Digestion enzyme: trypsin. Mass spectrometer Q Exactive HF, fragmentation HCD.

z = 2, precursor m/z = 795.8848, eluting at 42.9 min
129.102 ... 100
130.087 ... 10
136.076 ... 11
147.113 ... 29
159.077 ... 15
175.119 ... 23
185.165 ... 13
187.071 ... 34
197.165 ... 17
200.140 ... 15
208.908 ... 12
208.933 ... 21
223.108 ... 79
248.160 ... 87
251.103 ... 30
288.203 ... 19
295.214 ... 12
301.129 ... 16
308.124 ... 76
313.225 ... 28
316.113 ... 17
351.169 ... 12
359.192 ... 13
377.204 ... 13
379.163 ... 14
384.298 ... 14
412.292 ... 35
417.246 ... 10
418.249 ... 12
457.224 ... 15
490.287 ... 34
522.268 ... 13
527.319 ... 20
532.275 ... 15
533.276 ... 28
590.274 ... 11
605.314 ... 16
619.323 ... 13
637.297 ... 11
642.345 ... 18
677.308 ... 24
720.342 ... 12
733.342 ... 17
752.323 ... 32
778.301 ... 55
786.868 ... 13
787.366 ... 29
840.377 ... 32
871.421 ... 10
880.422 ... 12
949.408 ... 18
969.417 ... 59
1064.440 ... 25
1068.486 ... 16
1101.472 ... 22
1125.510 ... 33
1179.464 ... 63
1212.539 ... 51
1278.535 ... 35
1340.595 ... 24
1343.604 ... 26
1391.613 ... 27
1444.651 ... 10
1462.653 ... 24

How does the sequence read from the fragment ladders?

In neutral form, the 2+ precursor at m/z 795.8848 has a mass of 1589.755 Da.

From the C-terminus, the y series, with water plus one proton (19.018) as its origin:
y1 147.113: +128.095 = K
y2 248.160: +101.047 = T
y3 377.204: +129.044 = E
y4 490.287: +113.083 = L/I
y5 605.314: +115.027 = D
y6 720.342: +115.028 = D
y8 949.408: +229.066 = possibly D + N (order not shown)
y9 1064.440: +115.032 = D
y10 1179.464: +115.024 = D
y11 1278.535: +99.071 = V
y12 1391.613: +113.078 = L/I
y13 1462.653: +71.040 = A
Step from the final y ion to the whole peptide (MH+): 128.11 = K

b series, N-terminal end first, starting from the mass of a proton (1.007):
b2 200.140: +199.133 = possibly A + K (order not shown)
b3 313.225: +113.085 = L/I
b4 412.292: +99.067 = V
b5 527.319: +115.027 = D
b6 642.345: +115.026 = D
b8 871.421: +229.076 = possibly D + N (order not shown)
b10 1101.472: +230.051 = a mass that would fit D + D
b12 1343.604: +242.132 = possibly E + L/I, or K + N (order not shown)
b13 1444.651: +101.047 = T
MH+ minus water minus the last b ion: 128.10 = K

Together the steps give KALVDD{229.076}DDLETK, with each open stretch written as its mass. Read L as L or I.

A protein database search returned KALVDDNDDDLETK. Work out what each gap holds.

- ND: calculated 229.070, observed 229.076
Whole peptide: calculated 1589.742 Da, measured 1589.755.

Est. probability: 90%
Peak annotations: 129.10 (y1-H2O), 130.09 (y1-NH3), 147.11 (y1), 200.14 (b2), 248.16 (y2), 295.21 (b3-H2O), 313.23 (b3), 359.19 (y3-H2O), 377.20 (y3), 384.30 (a4), 412.29 (b4), 490.29 (y4), 527.32 (b5), 605.31 (y5), 642.35 (b6), 720.34 (y6), 786.87 (precursor-H2O++), 787.37 (precursor-NH3++), 871.42 (b8), 949.41 (y8), 969.42 (b9-NH3), 1064.44 (y9), 1101.47 (b10), 1179.46 (y10), 1278.54 (y11), 1343.60 (b12), 1391.61 (y12), 1444.65 (b13), 1462.65 (y13)